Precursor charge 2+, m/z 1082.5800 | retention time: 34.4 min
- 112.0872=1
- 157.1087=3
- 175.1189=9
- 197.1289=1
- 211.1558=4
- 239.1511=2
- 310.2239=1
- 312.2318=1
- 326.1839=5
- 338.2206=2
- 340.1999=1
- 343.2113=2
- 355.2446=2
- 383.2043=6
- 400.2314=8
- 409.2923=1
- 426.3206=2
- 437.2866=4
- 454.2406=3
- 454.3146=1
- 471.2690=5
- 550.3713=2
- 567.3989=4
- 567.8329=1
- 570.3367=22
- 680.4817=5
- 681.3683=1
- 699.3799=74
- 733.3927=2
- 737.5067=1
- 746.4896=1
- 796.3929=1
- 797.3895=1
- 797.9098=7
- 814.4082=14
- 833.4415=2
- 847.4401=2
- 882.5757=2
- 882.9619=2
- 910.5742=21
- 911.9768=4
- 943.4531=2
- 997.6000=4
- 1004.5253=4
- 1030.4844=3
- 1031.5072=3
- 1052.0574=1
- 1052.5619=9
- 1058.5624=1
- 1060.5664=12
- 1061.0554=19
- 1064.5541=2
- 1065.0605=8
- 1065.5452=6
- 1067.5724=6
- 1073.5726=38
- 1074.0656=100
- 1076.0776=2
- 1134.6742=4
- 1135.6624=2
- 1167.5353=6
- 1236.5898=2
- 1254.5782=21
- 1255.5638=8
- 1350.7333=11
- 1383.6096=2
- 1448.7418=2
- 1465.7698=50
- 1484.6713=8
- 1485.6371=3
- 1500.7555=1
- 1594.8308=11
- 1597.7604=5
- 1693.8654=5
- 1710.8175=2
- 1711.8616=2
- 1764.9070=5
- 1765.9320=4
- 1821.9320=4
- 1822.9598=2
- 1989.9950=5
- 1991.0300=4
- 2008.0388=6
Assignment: RVVVLLTESHSEDEVAGPAR
Reliability: almost certain, 99%
Chemical formula: C92H154N28O32
Monoisotopic mass: 2163.1284 Da
Backbone bonds with an ion: 17 of 19
Protein: von Willebrand factor A domain-containing protein 2 (VWA2, Q5GFL6)
Species: Homo sapiens
Measured neutral mass: 2163.145 Da
Order not fixed by the main ion series: P18-A19
Peak identities:
| m/z | ion |
|---|---|
| 112.0872 | imm R-NH3 |
| 157.1087 | y1-H2O |
| 175.1189 | y1 |
| 239.1511 | b2-NH3 |
| 326.1839 | y3-NH3 |
| 338.2206 | b3-NH3 |
| 343.2113 | y3 |
| 355.2446 | b3 |
| 383.2043 | y4-NH3 |
| 400.2314 | y4 |
| 426.3206 | a4 |
| 437.2866 | b4-NH3 |
| 454.2406 | y5-NH3 |
| 454.3146 | b4 |
| 471.2690 | y5 |
| 550.3713 | b5-NH3 |
| 567.3989 | b5 |
| 567.8329 | b10++ |
| 570.3367 | y6 |
| 680.4817 | b6 |
| 681.3683 | y7-H2O |
| 699.3799 | y7 |
| 733.3927 | b13++ |
| 796.3929 | y8-H2O |
| 797.3895 | y8-NH3 |
| 797.9098 | b14++ |
| 814.4082 | y8 |
| 847.4401 | b15++ |
| 882.5757 | a8 |
| 882.9619 | b16++ |
| 910.5742 | b8 |
| 943.4531 | y9 |
| 997.6000 | b9 |
| 1004.5253 | y19++ |
| 1030.4844 | y10 |
| 1073.5726 | precursor-H2O++ |
| 1074.0656 | precursor-NH3++ |
| 1134.6742 | b10 |
| 1167.5353 | y11 |
| 1254.5782 | y12 |
| 1350.7333 | b12 |
| 1383.6096 | y13 |
| 1448.7418 | b13-NH3 |
| 1465.7698 | b13 |
| 1484.6713 | y14 |
| 1594.8308 | b14 |
| 1597.7604 | y15 |
| 1693.8654 | b15 |
| 1710.8175 | y16 |
| 1764.9070 | b16 |
| 1821.9320 | b17 |
| 1989.9950 | b19 |
| 1991.0300 | y19-NH3 |
| 2008.0388 | y19 |

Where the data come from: The analysed material came from Homo sapiens. The proteins underwent trypsin digestion. Ions fragmented via HCD.